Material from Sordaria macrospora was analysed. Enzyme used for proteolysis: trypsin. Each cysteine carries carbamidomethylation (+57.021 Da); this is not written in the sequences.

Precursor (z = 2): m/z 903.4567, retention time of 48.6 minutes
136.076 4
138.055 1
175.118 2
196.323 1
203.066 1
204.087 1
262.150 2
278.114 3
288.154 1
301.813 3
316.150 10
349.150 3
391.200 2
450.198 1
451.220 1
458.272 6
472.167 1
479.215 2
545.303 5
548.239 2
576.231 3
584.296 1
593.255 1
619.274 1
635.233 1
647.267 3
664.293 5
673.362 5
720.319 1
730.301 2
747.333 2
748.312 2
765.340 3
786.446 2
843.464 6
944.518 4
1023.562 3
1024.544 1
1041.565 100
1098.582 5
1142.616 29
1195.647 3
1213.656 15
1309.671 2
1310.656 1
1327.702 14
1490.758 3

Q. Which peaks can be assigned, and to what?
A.
175.118: y1 +R
262.150: y2 +S
458.272: y4 +PV
545.303: y5 +S
673.362: y6 +Q
786.446: y7 +L
843.464: y8 +G
944.518: y9 +T
1041.565: y10 +P
1142.616: y11 +T
1213.656: y12 +A
1327.702: y13 +N
1490.758: y14 +Y
203.066: b2 +SD
316.150: b3 +I
479.215: b4 +Y
593.255: b5 +N
664.293: b6 +A
765.340: b7 +T
1023.562: y10-18
1024.544: y10-17
1195.647: y12-18
1309.671: y13-18
1310.656: y13-17
576.231: b5-17
647.267: b6-17
747.333: b7-18
748.312: b7-17
288.154: a3
451.220: a4
278.114: internal-YN
349.150: internal-YNA
391.200: internal-IYN
450.198: internal-YNAT
136.076: imm Y

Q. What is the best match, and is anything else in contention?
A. SDIYNATPTGLQSPVSR (confident)